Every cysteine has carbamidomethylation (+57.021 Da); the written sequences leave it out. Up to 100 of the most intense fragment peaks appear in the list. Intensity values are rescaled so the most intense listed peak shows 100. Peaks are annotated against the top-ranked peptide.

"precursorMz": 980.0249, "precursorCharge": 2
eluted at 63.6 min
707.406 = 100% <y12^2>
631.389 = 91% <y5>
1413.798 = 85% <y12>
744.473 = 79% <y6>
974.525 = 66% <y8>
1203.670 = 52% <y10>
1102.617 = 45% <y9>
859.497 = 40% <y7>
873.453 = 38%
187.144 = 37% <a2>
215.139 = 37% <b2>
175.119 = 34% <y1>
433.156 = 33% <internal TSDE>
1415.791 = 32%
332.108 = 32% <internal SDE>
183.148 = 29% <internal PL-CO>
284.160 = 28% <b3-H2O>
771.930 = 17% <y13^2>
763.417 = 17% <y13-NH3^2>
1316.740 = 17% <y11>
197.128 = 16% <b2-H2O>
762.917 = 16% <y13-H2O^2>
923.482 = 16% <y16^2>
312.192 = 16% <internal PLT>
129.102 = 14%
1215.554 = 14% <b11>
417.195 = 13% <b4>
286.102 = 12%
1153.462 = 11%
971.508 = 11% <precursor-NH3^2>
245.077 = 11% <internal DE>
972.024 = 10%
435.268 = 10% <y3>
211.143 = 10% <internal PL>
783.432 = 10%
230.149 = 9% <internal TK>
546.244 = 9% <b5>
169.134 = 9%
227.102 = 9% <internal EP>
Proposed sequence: ITSDEPLTKDDIPVFLR
Assignment confidence: near certain
Formula: C88H143N21O29; Calculated monoisotopic mass: 1958.0361 Da; Intensity explained: 88%; Cleavages seen: 13 of 16; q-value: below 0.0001; Protein match: Ataxin-10 (ATXN10, Q9UBB4); Location: 254-270; Neutral mass: 1958.035 Da

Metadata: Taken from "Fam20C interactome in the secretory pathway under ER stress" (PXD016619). The sample material stems from Homo sapiens. The sample: strain: HepG2; material: cells; genotype: FLAG-tagged Fam20C overexpression; extract: anti-FLAG immunoprecipitation, in-gel digest. Digestion was done with trypsin. Recorded with HCD fragmentation (instrument: Q Exactive).